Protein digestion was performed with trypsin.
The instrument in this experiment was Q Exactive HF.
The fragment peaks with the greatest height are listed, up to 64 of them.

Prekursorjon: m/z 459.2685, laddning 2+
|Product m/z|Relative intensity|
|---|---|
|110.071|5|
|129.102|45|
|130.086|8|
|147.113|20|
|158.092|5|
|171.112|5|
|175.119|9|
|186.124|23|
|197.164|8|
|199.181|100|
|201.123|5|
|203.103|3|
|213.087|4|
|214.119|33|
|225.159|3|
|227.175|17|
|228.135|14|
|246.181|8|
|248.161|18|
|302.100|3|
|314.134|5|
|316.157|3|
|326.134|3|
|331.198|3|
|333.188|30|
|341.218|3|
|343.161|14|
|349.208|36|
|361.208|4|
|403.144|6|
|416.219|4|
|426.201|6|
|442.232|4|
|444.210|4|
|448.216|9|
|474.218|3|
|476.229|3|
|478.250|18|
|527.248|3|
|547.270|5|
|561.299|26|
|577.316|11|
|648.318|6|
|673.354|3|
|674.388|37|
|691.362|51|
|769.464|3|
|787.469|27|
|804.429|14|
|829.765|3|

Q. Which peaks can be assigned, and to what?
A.
mz,ion
147.113,y1
248.161,y2
349.208,y3
478.250,y4
577.316,y5
691.362,y6
227.175,b2
341.218,b3
129.102,y1-H2O
130.086,y1-NH3
331.198,y3-H2O
673.354,y6-H2O
199.181,a2
186.124,int. NV-CO
203.103,int. TT
214.119,int. NV
228.135,int. IN
343.161,int. NVE
444.210,int. NVET

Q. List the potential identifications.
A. LINVETTK
Confidence in the match: 99%
Other candidates: none

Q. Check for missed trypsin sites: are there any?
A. Missed cleavages: none.

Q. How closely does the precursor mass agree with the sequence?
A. Since the calculated m/z is 459.2687, the error works out to -0.5 ppm.

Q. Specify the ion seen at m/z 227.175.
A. m/z 227.175 is assigned as b2, that is, the first 2 residues (LI), charge 1+.